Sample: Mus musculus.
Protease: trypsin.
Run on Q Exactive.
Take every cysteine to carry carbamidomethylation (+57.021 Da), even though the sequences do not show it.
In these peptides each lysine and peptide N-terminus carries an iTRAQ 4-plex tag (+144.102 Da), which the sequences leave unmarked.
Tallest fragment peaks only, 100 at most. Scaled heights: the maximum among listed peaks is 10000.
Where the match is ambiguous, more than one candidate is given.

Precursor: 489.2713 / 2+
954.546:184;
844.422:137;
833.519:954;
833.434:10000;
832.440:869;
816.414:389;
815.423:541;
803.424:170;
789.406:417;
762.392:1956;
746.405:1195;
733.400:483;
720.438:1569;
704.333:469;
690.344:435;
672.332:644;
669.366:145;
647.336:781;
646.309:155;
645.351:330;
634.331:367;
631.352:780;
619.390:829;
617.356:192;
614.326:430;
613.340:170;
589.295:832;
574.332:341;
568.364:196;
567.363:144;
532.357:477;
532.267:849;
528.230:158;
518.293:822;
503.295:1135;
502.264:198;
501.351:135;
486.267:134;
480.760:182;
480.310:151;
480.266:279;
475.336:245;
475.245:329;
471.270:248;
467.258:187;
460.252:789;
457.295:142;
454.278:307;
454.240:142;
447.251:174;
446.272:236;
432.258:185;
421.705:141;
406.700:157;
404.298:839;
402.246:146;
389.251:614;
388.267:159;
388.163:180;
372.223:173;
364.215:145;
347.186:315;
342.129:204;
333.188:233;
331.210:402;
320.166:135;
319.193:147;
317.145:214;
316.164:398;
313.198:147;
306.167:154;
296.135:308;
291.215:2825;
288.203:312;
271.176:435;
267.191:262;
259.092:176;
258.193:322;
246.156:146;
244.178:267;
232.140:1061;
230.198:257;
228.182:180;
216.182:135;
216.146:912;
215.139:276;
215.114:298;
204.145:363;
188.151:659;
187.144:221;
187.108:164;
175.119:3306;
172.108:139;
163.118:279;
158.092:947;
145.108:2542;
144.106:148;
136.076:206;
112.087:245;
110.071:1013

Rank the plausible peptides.
AMQGLTGR
Certainty: high, 98%

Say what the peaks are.
112.087: R-NH3 immonium
145.108: intact tag
158.092: y1-NH3
175.119: y1
188.151: a1
215.114: y2-NH3
216.146: b1
232.140: y2
316.164: y3-NH3
319.193: a2
333.188: y3
347.186: b2
446.272: y4
447.251: a3
475.245: b3
480.266: precursor-H2O++
480.760: precursor-NH3++
486.267: y5-NH3
503.295: y5
532.267: b4
613.340: y6-H2O
614.326: y6-NH3
617.356: a5
631.352: y6
645.351: b5
746.405: b6
762.392: y7
803.424: b7

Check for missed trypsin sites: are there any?
No.

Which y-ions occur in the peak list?
y1, y2, y3, y4, y5, y6 and y7.

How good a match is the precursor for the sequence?
A theoretical m/z of 489.2696 puts the error at +3.5 ppm.